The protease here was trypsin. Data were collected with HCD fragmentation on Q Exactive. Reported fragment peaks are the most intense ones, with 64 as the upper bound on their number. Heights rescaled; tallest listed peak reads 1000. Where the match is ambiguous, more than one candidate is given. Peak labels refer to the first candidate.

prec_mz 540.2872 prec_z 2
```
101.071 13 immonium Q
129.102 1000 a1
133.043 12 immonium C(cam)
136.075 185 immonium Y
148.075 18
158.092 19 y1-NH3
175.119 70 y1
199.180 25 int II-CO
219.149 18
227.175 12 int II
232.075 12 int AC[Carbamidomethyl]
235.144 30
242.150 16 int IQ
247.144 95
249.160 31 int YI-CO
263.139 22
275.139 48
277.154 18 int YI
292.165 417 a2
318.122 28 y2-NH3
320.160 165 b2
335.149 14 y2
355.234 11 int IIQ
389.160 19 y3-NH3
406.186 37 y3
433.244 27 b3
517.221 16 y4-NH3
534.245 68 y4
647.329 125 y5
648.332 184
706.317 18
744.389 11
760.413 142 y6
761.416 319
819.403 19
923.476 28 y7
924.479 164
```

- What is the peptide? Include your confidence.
  [Carbamidomethyl]-VYIIQAC[Carbamidomethyl]R
How sure: highly likely, 90%